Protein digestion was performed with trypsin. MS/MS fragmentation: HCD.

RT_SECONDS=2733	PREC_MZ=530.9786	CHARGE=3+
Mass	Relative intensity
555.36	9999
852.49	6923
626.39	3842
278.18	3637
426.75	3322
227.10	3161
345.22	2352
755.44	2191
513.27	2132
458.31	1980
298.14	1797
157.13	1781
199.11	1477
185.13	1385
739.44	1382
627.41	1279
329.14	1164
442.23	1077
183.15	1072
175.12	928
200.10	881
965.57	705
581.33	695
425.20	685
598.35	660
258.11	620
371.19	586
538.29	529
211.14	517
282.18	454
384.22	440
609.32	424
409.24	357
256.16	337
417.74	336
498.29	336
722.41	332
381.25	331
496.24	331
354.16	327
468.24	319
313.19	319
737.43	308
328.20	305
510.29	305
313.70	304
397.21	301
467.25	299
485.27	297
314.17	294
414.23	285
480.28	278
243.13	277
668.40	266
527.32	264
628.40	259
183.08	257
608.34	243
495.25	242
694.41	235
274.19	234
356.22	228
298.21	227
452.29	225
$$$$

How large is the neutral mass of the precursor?
With 1.00728 as the proton mass, (m/z − 1.00728) × 3 = 1589.914 Da.

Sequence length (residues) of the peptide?
15 amino acid residues.

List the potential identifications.
ALAQEILPQ[+0.9840]APIAVR
Chance of being right: 0.99

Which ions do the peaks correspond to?
157.13 = a2, 175.12 = y1, 183.15 = internal LP-CO, 185.13 = b2, 199.11 = internal PQ[+0.9840]-CO, 200.10 = internal AQ, 211.14 = internal LP, 227.10 = internal PQ[+0.9840], 243.13 = internal EI, 256.16 = b3, 258.11 = internal QE, 274.19 = y2, 278.18 = y5++, 282.18 = internal API, 298.14 = internal PQ[+0.9840]A, 313.19 = internal LAQ, 313.70 = y6++, 328.20 = y3-NH3, 329.14 = internal AQE, 345.22 = y3, 356.22 = internal EIL, 371.19 = internal QEI, 381.25 = internal PIAV, 384.22 = b4, 426.75 = y8++, 442.23 = internal LAQE, 458.31 = y4, 485.27 = a5, 495.25 = b5-H2O, 496.24 = b5-NH3, 513.27 = b5, 555.36 = y5, 608.34 = b6-H2O, 609.32 = b6-NH3, 626.39 = y6, 722.41 = b7-NH3, 739.44 = b7, 755.44 = y7, 852.49 = y8, 965.57 = y9

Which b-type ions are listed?
b2, b3, b4, b5 and b7.

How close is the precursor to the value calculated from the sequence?
Expected m/z 530.9786; deviation -0.1 ppm.

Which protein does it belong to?
Enoyl-CoA hydratase domain-containing protein 2, mitochondrial (ECHDC2, Q86YB7), residues 226 to 240.